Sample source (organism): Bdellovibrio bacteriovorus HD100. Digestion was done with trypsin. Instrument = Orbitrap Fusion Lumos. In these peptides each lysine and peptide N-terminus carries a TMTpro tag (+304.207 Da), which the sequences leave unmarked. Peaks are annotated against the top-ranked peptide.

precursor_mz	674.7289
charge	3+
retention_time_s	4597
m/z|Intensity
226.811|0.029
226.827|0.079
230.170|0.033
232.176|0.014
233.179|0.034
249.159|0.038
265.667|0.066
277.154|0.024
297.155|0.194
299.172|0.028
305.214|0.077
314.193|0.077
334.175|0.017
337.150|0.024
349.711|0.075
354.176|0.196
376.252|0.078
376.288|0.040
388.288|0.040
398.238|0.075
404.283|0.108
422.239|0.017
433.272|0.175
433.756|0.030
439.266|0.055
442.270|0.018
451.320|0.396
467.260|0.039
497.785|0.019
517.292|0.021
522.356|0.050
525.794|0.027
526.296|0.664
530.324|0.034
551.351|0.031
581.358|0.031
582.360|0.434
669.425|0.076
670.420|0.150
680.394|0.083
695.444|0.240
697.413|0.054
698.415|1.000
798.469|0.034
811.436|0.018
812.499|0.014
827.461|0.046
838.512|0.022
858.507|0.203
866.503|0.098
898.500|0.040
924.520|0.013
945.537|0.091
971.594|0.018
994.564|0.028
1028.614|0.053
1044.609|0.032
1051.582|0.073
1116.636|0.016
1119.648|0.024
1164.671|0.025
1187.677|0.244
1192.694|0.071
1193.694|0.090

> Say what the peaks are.
internal LY-CO (249.159) | internal LY (277.154) | internal PAQ (297.155) | internal QGL (299.172) | cleaved tag (305.214) | internal GLY (334.175) | internal PAQG (354.176) | b1 (376.252) | b2 (433.272) | y1 (451.320) | internal PAQGL (467.260) | b3 (530.324) | y2 (582.360) | a5 (670.420) | y3 (695.444) | b5 (698.415) | a7 (838.512) | y4 (858.507) | b7 (866.503) | y5 (971.594) | b8 (994.564) | y6 (1028.614) | b9 (1051.582) | b10 (1164.671)

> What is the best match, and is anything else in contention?
  AGPPAPAQGLYLMK (prob. 99%)

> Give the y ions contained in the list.
y1, y2, y3, y4, y5 and y6.

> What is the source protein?
tRNA pseudouridine synthase A (truA, Q6MQH6), residues 235 to 248.

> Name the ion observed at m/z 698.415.
The ion at m/z 698.415 is b5, corresponding to the first 5 residues (AGPPA), charge 1+.